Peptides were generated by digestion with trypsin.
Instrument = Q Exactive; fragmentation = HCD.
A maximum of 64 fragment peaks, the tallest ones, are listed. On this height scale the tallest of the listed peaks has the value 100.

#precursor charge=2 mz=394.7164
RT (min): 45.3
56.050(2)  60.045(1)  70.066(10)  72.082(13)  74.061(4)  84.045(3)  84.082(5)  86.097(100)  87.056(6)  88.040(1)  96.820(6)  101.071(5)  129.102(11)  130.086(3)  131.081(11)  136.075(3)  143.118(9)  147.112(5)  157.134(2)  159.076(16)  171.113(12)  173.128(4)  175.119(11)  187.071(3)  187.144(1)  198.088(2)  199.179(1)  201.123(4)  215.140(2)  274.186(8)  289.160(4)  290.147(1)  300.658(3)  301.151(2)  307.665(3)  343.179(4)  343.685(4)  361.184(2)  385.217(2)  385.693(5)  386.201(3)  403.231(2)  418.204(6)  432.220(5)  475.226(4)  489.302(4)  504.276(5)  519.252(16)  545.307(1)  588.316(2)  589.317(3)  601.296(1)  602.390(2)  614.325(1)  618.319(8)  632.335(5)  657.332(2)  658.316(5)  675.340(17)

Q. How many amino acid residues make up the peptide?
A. 7 residues in total.

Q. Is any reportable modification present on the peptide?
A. No, nothing to report.

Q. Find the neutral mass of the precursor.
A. Taking the proton mass 1.00728 off the m/z and then multiplying by 2 gives 787.418 Da.

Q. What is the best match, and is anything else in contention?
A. LGNTEVR, 99%

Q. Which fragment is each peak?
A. 72.082 = immonium V | 74.061 = immonium T | 84.045 = immonium E-H2O | 86.097 = immonium L/I | 87.056 = immonium N | 143.118 = a(2) | 171.113 = b(2) | 175.119 = y(1) | 274.186 = y(2) | 300.658 = y(5)-H2O^2 | 301.151 = y(5)-NH3^2 | 385.217 = y(3)-H2O | 386.201 = b(4) | 403.231 = y(3) | 504.276 = y(4) | 601.296 = y(5)-NH3 | 618.319 = y(5) | 657.332 = y(6)-H2O | 658.316 = y(6)-NH3 | 675.340 = y(6)

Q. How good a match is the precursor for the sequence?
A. Calculated m/z 394.7167 implies an error of -0.7 ppm.

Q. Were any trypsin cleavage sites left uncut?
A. No missed cleavages.

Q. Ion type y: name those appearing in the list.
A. y1, y2, y3, y4, y5 and y6.